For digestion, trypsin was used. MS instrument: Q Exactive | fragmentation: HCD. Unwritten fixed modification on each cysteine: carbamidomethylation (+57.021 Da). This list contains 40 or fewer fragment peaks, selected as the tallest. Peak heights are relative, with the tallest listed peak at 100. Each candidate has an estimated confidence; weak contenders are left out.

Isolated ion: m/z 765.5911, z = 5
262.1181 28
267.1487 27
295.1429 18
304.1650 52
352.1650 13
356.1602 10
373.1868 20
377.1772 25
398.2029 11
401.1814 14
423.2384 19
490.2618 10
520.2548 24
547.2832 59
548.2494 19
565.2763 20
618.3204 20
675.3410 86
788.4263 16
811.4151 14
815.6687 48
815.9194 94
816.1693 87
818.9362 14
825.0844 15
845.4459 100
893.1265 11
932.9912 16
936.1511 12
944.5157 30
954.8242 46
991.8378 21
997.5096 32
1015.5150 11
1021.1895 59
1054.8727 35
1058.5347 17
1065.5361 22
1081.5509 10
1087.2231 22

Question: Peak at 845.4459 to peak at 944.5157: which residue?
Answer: The difference is 99.0698, which corresponds to valine (V), residue mass 99.0684.

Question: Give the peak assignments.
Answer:
- y3, 377.18
- y4, 490.26
- y5, 547.28
- y6, 618.32
- y7, 675.34
- y8, 788.43
- y9, 845.45
- y10, 944.52
- y15++, 818.94
- y17++, 932.99
- y24+++, 893.13
- y26+++, 954.82
- y27+++, 997.51
- y28+++, 1021.19
- y29+++, 1054.87
- y30+++, 1087.22
- b3, 304.17
- b5, 565.28
- b5-NH3, 548.25
- internal-FN, 262.12
- internal-FF-CO, 267.15
- internal-FF, 295.14
- internal-GFF, 352.17
- internal-PTAQ, 398.20

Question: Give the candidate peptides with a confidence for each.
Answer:
- VGFFNPTAQGQEEGLRLDLDRVNHWVGLGAGLSDR: 99%

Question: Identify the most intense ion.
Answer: The ion y9 accounts for m/z 845.4459: the last 9 residues (GLGAGLSDR), charge 1+.